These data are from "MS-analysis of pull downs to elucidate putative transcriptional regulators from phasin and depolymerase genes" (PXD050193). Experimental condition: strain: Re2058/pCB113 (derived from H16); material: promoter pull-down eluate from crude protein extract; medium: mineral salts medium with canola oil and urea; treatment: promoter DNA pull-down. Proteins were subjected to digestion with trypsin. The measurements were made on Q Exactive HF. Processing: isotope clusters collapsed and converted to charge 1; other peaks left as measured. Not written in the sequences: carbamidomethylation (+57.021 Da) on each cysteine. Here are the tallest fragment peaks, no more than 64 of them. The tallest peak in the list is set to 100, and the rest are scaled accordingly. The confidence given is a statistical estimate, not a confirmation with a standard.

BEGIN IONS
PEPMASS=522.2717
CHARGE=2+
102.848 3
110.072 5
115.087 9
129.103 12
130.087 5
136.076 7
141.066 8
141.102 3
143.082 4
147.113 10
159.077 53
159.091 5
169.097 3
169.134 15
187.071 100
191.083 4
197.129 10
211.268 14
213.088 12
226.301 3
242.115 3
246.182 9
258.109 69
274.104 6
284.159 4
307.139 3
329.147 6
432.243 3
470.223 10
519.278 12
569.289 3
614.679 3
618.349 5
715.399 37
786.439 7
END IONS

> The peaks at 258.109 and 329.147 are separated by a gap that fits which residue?
A gap of 71.038 fits alanine (A), residue mass 71.037.

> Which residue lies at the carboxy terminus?
Lysine [K].

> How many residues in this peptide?
11 residues.

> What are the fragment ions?
y_1 +K = 147.113; y_2 +V = 246.182; y_4 +GE = 432.243; y_5 +S = 519.278; y_6 +V = 618.349; y_7 +P = 715.399; y_8 +A = 786.439; b_2 +DA = 187.071; b_3 +A = 258.109; b_4 +A = 329.147; y_1-H2O = 129.103; y_1-NH3 = 130.087; a_2 = 159.077; int AA-CO = 115.087; int AP-CO = 141.102; int AA = 143.082; int AP = 169.097; int PV-CO = 169.134; int PV = 197.129; int SGE = 274.104; int PVS = 284.159; int PVSGE = 470.223

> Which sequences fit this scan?
DAAAPVSGEVK (high, 99%)

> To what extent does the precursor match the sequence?
Calculated m/z 522.2720 implies an error of -0.6 ppm.

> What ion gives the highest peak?
The signal at m/z 187.071 is annotated b_2: the first 2 residues (DA), charge 1+.